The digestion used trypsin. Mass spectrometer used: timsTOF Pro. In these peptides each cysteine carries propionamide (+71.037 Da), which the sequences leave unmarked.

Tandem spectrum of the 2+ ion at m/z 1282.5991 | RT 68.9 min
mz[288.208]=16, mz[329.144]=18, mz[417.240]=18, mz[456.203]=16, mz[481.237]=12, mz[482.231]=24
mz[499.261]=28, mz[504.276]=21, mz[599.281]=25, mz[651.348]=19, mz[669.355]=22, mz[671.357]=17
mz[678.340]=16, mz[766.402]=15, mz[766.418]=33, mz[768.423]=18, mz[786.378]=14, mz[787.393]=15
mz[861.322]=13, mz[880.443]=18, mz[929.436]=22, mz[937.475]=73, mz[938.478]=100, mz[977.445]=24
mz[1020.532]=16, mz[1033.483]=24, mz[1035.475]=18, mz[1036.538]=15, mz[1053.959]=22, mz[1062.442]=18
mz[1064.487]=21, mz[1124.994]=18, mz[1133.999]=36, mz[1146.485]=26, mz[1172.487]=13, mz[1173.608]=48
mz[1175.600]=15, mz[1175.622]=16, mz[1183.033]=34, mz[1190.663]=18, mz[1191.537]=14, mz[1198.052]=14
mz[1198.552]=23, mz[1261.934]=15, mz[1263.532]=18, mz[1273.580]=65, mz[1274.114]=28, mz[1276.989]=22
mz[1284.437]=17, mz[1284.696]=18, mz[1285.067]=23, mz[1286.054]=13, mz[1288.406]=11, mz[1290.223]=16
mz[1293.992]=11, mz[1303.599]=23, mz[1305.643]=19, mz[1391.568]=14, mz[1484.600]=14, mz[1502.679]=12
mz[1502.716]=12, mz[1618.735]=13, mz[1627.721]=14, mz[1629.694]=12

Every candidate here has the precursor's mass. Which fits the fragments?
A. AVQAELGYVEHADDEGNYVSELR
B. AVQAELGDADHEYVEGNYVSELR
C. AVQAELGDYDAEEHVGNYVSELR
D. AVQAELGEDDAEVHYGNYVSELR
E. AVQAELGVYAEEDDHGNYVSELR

Final answer: C, AVQAELGDYDAEEHVGNYVSELR. The number of matched b and y ions is 10 for A, 10 for B, 13 for C, 10 for D and 11 for E.

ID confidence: 99%
Annotation: 288.208 is y2, 329.144 is int. QAE, 417.240 is y3, 481.237 is b5-18, 482.231 is b5-17, 499.261 is b5, 504.276 is y4, 651.348 is b7-18, 669.355 is b7, 766.402 is y6, 880.443 is y7, 929.436 is b9-18, 937.475 is y8, 1033.483 is y18^2+, 1036.538 is y9, 1124.994 is y20-17^2+, 1173.608 is y10, 1273.580 is parent-18^2+, 1502.716 is y13, 1627.721 is b15